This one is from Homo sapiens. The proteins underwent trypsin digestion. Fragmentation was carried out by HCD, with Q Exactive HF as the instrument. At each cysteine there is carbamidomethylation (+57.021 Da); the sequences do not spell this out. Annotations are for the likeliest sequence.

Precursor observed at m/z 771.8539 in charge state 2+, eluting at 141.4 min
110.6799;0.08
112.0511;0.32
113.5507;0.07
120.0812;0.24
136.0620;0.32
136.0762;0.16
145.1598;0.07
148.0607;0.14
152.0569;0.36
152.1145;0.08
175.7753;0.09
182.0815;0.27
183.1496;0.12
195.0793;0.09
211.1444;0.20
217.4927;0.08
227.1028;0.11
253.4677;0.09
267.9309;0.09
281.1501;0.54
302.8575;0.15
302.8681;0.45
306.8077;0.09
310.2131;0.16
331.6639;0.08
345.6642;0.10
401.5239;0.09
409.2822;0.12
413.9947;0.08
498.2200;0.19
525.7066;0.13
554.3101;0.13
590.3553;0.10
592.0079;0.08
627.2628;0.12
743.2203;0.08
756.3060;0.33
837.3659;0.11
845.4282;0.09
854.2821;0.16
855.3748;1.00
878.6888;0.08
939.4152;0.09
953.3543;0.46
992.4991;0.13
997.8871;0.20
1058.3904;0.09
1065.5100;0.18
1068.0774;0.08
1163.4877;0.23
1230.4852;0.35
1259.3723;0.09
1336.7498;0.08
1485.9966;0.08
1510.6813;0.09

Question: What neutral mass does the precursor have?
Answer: That works out to 1541.693 Da: (m/z − 1.00728) × 2.

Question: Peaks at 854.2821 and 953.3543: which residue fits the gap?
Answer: The spacing of 99.0722 matches valine (V), whose residue mass is 99.0684.

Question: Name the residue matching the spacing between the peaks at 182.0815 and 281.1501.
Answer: The residue mass of valine (V) is 99.0684, which matches the gap of 99.0686.

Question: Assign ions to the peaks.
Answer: y1 at 182.08 | y2 at 281.15 | y5 at 590.36 | b7 at 854.28 | b8 at 953.35 | b10 at 1163.49 | b5-H3PO4 at 498.22 | b6-H3PO4 at 627.26 | b7-H3PO4 at 756.31 | b8-H3PO4 at 855.37 | b10-H3PO4 at 1065.51 | int VPL at 310.21 | int VPLV at 409.28 | imm(Y) at 136.08

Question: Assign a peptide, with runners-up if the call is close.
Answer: VAS[Phospho]EEEEVPLVVY, probability 99%

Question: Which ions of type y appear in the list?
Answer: y1, y2 and y5.